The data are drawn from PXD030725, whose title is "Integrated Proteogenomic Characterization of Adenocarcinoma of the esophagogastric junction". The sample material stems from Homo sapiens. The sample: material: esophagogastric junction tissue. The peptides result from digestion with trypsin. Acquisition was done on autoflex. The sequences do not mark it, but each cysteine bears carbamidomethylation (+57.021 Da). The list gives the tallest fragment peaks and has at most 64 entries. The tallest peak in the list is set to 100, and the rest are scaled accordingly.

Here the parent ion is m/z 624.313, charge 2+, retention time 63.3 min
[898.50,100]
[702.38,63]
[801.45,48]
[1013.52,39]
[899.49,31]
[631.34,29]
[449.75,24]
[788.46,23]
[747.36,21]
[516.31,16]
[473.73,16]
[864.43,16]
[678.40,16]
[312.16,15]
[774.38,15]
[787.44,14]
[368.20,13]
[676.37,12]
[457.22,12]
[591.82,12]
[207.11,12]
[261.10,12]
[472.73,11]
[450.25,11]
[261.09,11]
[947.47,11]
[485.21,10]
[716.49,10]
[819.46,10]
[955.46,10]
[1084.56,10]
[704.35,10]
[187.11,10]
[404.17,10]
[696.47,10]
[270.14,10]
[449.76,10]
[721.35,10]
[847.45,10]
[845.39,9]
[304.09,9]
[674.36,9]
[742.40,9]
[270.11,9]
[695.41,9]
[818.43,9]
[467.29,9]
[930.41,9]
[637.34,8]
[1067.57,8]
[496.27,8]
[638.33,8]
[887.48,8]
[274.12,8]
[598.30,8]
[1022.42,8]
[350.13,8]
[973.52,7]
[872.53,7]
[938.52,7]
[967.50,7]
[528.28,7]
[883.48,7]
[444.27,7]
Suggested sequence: YADPVADLLDR 99%
Formula: C55H86N14O19 | Theoretical neutral mass: 1246.6194 Da | Explained intensity: 39% | Cleavages seen: 7 of 10 | Taxon: Homo sapiens
Assigned peaks:
* 516.31 = y4
* 631.34 = y5
* 702.38 = y6
* 801.45 = y7
* 898.50 = y8
* 449.75 = y8 2+
* 1013.52 = y9
* 1084.56 = y10
* 350.13 = b3
* 207.11 = a2
* 312.16 = internal-DPV